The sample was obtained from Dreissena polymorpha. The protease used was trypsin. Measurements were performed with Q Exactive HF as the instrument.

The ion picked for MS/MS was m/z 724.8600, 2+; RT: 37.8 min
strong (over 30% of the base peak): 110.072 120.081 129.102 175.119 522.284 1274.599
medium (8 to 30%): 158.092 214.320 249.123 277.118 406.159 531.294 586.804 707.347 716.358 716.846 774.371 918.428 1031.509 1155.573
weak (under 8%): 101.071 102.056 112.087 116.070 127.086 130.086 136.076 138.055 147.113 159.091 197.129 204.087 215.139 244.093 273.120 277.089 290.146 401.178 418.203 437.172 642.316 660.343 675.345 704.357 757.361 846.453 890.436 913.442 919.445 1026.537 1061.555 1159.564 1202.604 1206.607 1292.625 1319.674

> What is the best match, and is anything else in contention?
FEELRNEIQDR
Posterior probability: 99%
Alternative assignments: nothing close

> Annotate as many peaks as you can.
immonium Q at 101.071, immonium E at 102.056, immonium R-17 at 112.087, immonium F at 120.081, y1-17 at 158.092, y1 at 175.119, int NE at 244.093, a2 at 249.123, y2-17 at 273.120, b2 at 277.118, y2 at 290.146, y3-17 at 401.178, b3 at 406.159, y3 at 418.203, y8^2+ at 522.284, y4 at 531.294, y9^2+ at 586.804, y5-18 at 642.316, b5 at 675.345, y6 at 774.371, a7 at 890.436, y7-17 at 913.442, b7 at 918.428, y8-17 at 1026.537, b8 at 1031.509, y9-17 at 1155.573, b9 at 1159.564, b10 at 1274.599